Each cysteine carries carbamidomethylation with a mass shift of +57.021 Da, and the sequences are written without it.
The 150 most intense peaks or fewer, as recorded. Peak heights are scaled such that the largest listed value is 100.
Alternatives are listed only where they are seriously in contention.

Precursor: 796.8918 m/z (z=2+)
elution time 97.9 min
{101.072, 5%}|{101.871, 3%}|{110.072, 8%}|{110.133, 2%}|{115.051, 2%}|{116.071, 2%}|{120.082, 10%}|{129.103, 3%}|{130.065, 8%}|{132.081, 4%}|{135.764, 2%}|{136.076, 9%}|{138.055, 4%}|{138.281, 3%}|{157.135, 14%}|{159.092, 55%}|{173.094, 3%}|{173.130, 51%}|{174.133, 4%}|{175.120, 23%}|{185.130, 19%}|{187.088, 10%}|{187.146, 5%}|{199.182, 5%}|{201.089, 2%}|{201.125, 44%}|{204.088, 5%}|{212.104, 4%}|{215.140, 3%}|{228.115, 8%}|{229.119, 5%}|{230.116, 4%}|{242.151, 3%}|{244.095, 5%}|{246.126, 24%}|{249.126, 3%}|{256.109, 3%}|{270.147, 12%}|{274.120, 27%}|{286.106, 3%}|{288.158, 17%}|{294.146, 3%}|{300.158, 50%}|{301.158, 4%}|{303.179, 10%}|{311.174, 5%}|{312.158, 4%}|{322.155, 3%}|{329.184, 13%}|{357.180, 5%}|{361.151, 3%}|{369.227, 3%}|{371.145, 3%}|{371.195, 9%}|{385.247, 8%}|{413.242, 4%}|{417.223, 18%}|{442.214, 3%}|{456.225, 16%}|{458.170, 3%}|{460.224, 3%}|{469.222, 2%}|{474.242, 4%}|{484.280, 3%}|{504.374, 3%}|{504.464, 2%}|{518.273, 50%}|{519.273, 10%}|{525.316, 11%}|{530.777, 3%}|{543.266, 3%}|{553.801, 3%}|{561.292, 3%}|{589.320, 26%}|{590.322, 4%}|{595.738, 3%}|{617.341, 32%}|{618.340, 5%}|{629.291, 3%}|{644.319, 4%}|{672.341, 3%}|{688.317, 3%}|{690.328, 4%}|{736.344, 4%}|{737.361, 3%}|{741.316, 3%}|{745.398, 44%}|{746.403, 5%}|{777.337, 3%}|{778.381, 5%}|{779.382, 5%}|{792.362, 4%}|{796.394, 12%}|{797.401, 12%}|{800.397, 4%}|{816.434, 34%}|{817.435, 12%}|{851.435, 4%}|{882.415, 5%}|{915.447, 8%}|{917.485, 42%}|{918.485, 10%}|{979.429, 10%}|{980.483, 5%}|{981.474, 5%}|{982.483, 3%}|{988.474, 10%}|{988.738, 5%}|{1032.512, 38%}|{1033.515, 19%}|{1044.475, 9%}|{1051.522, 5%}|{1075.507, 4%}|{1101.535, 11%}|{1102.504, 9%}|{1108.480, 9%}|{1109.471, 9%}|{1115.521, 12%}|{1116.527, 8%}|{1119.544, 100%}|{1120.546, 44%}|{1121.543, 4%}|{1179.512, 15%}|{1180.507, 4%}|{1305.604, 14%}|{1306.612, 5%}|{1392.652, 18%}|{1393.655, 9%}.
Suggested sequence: SLSWSDTAQVTNQR
Probability: 99%
Calculated mass: 1591.7590 Da; Share of listed intensity explained: 62%; Bond coverage: 12 of 13; From protein: Inter-alpha-trypsin inhibitor heavy chain H2 (ITIH2, P19823); Location: 790-803; Taxon: Homo sapiens; Observed mass: 1591.769 Da; Residues the ladder does not order: S1-L2
Fragment ions: 101.072 is imm. Q | 159.092 is imm. W | 173.094 is int. TA | 173.130 is a2 | 174.133 is a2 M+1 | 175.120 is y1 | 201.125 is b2 | 246.126 is int. SW-CO | 256.109 is int. SW-H2O | 270.147 is b3-H2O | 274.120 is int. SW | 288.158 is b3 | 303.179 is y2 | 311.174 is int. QVT-H2O | 329.184 is int. QVT | 361.151 is int. SWS | 417.223 is y3 | 456.225 is b4-H2O | 474.242 is b4 | 518.273 is y4 | 519.273 is y4 M+1 | 543.266 is b5-H2O | 617.341 is y5 | 618.340 is y5 M+1 | 644.319 is y11-H2O++ | 688.317 is y12-NH3++ | 745.398 is y6 | 746.403 is y6 M+1 | 777.337 is b7 | 816.434 is y7 | 817.435 is y7 M+1 | 917.485 is y8 | 918.485 is y8 M+1 | 1032.512 is y9 | 1033.515 is y9 M+1 | 1075.507 is b10 | 1101.535 is y10-H2O | 1102.504 is y10-NH3 | 1119.544 is y10 | 1120.546 is y10 M+1 | 1121.543 is y10 M+2 | 1392.652 is y12 | 1393.655 is y12 M+1

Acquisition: Derived from Homo sapiens. Fragmentation was done with HCD.